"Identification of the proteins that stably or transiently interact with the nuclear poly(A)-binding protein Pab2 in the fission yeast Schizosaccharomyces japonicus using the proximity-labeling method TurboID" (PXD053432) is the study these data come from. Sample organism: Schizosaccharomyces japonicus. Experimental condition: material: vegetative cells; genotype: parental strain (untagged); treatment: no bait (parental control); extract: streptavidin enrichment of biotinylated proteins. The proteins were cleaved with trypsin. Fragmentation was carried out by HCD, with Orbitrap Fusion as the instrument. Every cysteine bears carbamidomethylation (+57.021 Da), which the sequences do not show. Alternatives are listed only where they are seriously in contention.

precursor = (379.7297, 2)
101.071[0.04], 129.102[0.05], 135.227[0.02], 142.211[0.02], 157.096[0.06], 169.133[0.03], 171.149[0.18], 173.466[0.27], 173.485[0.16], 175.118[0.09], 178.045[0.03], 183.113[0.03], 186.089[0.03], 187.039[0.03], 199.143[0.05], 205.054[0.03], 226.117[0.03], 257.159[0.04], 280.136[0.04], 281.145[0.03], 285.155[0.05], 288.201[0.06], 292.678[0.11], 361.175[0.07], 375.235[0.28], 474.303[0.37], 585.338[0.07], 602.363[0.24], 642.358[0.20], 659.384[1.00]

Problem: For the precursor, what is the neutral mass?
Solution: The value is 757.445 Da, the product of (m/z − 1.00728) and 2.

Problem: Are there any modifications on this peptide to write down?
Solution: None to report.

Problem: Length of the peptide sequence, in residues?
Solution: Number of residues: 7.

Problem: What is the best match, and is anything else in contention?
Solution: VGQVSIR, very high

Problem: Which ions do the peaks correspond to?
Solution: Q immonium (101.071), a2 (129.102), b2 (157.096), y1 (175.118), internal GQ (186.089), a3 (257.159), b3 (285.155), y2 (288.201), y5-H2O++ (292.678), y3 (375.235), y4 (474.303), y5-NH3 (585.338), y5 (602.363), y6-NH3 (642.358), y6 (659.384)

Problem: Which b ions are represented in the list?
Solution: b2 and b3.

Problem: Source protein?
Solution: 40S ribosomal protein S11 (rps11b, B6JUX0), residues 59 to 65 (shared; other genes: 1).

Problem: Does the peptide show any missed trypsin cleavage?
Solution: No.